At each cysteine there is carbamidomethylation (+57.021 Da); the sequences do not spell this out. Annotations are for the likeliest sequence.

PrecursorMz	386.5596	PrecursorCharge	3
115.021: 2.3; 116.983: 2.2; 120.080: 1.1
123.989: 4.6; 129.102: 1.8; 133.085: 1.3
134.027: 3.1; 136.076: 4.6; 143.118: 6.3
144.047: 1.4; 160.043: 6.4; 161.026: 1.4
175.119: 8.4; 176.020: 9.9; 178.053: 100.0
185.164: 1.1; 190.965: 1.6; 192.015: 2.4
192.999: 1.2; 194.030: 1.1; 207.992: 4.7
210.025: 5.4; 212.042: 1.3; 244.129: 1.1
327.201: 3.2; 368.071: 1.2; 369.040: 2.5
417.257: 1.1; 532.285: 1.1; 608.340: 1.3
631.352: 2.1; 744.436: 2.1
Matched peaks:
y3: 417.257
y4: 532.285
y5: 631.352
y6: 744.436
y1-H2O: 129.102
a2: 143.118
Candidates: {"GLSGVLVDNRK": "highly likely"}
Monoisotopic mass: 1156.6564 Da
Error: +0.5 ppm
Explained intensity: 8%
Cleavages seen: 4 of 10
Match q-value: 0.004
Neutral mass: 1156.657 Da

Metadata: The digesting enzyme was trypsin. Instrument for these spectra: Orbitrap Fusion. Where isotope peaks gave a fragment's charge, it was converted to its singly charged m/z.